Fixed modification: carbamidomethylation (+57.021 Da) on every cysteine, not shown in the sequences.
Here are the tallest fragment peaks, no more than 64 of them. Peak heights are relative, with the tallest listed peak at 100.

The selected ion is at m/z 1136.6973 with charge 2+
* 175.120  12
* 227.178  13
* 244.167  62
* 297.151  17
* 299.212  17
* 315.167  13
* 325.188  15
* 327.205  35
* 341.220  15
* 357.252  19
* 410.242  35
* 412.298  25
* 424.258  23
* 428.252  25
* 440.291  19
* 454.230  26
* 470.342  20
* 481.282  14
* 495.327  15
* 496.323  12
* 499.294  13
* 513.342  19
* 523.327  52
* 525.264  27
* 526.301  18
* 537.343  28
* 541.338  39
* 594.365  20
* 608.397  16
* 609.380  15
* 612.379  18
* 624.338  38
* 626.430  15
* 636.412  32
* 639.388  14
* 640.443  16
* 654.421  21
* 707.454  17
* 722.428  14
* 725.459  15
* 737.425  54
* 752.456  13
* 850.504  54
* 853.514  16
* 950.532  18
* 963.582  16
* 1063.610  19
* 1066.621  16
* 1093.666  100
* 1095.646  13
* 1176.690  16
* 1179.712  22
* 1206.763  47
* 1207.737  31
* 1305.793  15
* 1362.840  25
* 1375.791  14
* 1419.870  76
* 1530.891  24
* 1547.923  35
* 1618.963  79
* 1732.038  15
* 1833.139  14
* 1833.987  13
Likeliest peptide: LLGGVTIAQGGVLPNIQ(deam)AVLLPK, more likely than not; alternatively LLGGVTIAQGGVLPN(deam)IQAVLLPK, less likely
Precursor neutral mass: 2271.380 Da
Matched peaks under the best match: 244.167: y2, 357.252: y3, 470.342: y4, 640.443: y6, 1093.666: y10, 1206.763: y11, 1362.840: y13, 1419.870: y14, 1547.923: y15, 1618.963: y16, 1732.038: y17, 227.178: b2, 341.220: b4, 440.291: b5, 541.338: b6, 654.421: b7, 725.459: b8, 853.514: b9, 1066.621: b12, 1179.712: b13, 752.456: y7-17, 1530.891: y15-17, 523.327: b6-18, 636.412: b7-18, 707.454: b8-18, 950.532: b11-17, 513.342: a6, 626.430: a7, 315.167: internal GGVT, 325.188: internal LPN, 327.205: internal LGGV, 424.258: internal VLPN, 454.230: internal PNIQ(deam), 624.338: internal PNIQ(deam)AV

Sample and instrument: Organism: Homo sapiens. Pediatric focal segmental glomerulosclerosis patients were compared by steroid response to find proteins and pathways linked to steroid resistance. Formalin-fixed paraffin-embedded renal biopsies from steroid-sensitive and steroid-resistant patients were profiled by label-free LC-MS/MS proteomics. Recorded for this sample: material: kidney biopsy, formalin-fixed paraffin-embedded; clinical group: focal segmental glomerulosclerosis (children). Protease: trypsin. Instrument: Q Exactive HF, HCD.